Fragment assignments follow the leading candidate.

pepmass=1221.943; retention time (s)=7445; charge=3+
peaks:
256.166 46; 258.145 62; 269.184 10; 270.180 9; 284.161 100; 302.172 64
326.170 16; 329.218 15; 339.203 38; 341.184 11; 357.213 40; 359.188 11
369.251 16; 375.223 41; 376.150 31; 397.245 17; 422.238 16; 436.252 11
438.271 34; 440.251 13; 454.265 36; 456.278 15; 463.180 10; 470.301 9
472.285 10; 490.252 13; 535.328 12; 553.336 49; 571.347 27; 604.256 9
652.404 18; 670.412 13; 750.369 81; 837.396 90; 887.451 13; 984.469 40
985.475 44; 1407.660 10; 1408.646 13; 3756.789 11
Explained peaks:
b3-H2O+: 284.161
y7+: 837.396
y6+: 750.369
b3+: 302.172
y2-H2O+: 258.145
b6-H2O+: 553.336
int. GVV: 256.166
y8+ isotope: 985.475
y3+: 375.223
y8+: 984.469
y3-H2O+: 357.213
b5-H2O+: 454.265
int. PYD: 376.150
b6+: 571.347
b7-H2O+: 652.404
b4-H2O+: 397.245
int. PDI: 326.170
int. LGVV: 369.251
y4+: 490.252
b7+: 670.412
int. SPYD: 463.180
y11+: 1407.660
b5+: 472.285
int. LGV: 270.180
Putative IDs: {"TLSLGVVVPDITFELAKNDEDM(+15.99)YLFSPYDVEK": "90%"}
Mods: oxidation on M22
Chemical formula: C167H255N35O55S
Intensity explained: 79%
Backbone bonds with an ion: 10 of 31
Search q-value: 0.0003
Precursor neutral mass: 3662.807 Da
Stretches of unproven order: T1-S3, L4-G5, V8-D21, M22-L24, P27-Y28, V30-K32

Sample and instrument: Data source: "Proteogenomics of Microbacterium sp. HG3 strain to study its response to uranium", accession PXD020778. In terms of species, the sample is from Microbacterium sp. The sample: strain: HG3. Digestion was done with trypsin. What were the spectra measured on? Q Exactive HF.